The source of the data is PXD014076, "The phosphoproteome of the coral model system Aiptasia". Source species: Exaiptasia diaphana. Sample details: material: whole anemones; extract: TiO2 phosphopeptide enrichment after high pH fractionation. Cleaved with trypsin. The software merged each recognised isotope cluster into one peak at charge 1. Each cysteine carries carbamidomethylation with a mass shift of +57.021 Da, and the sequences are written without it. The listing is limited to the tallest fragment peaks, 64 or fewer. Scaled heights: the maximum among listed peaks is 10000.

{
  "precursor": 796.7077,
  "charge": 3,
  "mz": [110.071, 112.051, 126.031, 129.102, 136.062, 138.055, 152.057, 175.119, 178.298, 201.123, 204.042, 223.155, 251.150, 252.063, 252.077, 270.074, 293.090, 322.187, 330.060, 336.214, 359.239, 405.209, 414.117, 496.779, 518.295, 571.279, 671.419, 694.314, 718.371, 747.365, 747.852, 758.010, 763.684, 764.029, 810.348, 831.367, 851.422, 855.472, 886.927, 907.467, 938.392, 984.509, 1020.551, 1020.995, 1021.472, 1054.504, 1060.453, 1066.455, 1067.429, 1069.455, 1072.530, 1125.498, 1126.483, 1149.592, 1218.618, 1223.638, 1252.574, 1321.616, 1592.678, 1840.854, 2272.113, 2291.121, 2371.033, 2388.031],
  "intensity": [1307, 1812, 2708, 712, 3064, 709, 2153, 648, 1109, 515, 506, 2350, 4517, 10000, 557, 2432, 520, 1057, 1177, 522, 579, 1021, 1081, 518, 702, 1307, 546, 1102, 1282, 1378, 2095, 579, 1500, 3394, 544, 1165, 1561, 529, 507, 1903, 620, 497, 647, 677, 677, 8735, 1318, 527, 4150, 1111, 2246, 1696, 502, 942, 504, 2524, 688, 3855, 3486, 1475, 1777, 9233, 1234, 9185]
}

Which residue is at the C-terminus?
Lysine, written K.

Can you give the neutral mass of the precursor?
That works out to 2387.101 Da: (m/z − 1.00728) × 3.

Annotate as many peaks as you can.
405.209 (y4), 518.295 (y5), 718.371 (y7), 1072.530 (y10), 251.150 (b2), 322.187 (b3), 907.467 (b9), 1020.551 (b10), 1149.592 (b11), 129.102 (y1-H2O), 1054.504 (y10-H2O), 571.279 (y11-H3PO4 2+), 1840.854 (y18-H3PO4), 1218.618 (b12-H3PO4), 886.927 (b17-H3PO4 2+), 223.155 (a2), 110.071 (immonium H)

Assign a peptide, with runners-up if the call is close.
LHAKPSESGIES[Phospho]PQEEALSNGK (prob. 99%)

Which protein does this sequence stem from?
C2H2-type domain-containing protein (A0A913XY30), residues 339 to 360.

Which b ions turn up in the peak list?
b2, b3, b9, b10 and b11.

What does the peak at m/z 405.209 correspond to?
The ion y4 gives the peak at m/z 405.209; it corresponds to the last 4 residues (SNGK), charge 1+.